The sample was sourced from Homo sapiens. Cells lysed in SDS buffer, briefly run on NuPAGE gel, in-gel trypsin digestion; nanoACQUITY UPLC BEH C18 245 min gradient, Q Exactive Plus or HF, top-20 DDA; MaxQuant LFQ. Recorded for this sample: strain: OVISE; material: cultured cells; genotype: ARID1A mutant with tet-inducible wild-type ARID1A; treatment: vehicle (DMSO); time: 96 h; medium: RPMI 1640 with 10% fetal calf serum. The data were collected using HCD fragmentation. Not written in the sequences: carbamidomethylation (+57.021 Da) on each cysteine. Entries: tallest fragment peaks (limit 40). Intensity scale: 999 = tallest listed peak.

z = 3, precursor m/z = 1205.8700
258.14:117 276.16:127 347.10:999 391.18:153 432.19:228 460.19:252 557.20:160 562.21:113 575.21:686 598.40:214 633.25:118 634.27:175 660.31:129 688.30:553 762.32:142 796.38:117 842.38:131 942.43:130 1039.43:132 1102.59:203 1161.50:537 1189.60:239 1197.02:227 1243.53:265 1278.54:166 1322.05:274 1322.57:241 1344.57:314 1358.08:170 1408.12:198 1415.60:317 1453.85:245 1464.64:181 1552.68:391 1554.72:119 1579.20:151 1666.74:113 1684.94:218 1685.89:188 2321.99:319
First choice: CADIDIITASYAPEGDEEIHATGFNYQNEDEK
Estimated confidence: secure
Modifications: only the fixed ones | Formula: C154H227N39O60S | Matched intensity: 71% | Bond coverage: 18 of 31 | Observed mass: 3614.588 Da | Order not shown by the fragments: C1-D3, T8-A9, P13-I19, G23-F24, N25-Y26, N28-E29, E31-K32
Fragment ions: 258.14 y2-H2O+ | 276.16 y2+ | 347.10 b3+ | 391.18 y3+ | 432.19 a4+ | 460.19 b4+ | 557.20 b5-H2O+ | 575.21 b5+ | 634.27 y5+ | 688.30 b6+ | 762.32 y6+ | 1039.43 y8+ | 1161.50 y20++ | 1197.02 y21++ | 1243.53 y10+ | 1278.54 y22++ | 1322.05 y23++ | 1344.57 y11+ | 1408.12 y25++ | 1415.60 y12+ | 1464.64 y26++ | 1552.68 y13+ | 2321.99 y20+